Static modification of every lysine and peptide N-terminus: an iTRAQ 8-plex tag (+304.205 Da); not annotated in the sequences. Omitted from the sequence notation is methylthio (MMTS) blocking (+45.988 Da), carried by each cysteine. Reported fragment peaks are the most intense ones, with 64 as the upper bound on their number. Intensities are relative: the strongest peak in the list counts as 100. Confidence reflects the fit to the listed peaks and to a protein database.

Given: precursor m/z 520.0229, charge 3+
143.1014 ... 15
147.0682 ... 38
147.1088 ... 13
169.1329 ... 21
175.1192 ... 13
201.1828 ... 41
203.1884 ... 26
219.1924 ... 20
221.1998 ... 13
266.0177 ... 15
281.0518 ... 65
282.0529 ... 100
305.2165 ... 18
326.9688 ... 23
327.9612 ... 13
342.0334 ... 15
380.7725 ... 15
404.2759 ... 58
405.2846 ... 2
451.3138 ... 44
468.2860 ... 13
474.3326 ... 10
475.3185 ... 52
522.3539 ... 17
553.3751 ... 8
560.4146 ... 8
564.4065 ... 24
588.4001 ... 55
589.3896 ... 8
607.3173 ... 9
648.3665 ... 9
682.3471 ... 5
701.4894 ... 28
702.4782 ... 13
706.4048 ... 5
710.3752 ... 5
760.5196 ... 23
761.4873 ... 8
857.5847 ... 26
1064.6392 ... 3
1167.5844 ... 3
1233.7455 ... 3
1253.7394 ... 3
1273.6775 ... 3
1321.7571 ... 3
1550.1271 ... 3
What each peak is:
451.3138  y1
564.4065  y2
760.5196  y4
380.7725  y4^2
857.5847  y5
404.2759  b1
475.3185  b2
588.4001  b3
701.4894  b4
560.4146  a3
Match: VALLPPVLK
Confidence: almost certain
Modifications: only the fixed ones | Elemental formula: C61[13C]14H132N16[15N]2O16 | Intensity explained: 37% | Protein: F-actin-uncapping protein LRRC16A (CARMIL1, Q5VZK9) | Position in protein: 1294-1302 | Taxon: Homo sapiens

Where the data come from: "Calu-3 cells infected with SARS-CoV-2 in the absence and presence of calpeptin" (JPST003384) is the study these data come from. Taxon: Homo sapiens. The sample: strain: Calu-3; material: cells. Digestion enzyme: trypsin. Spectra from TripleTOF 5600.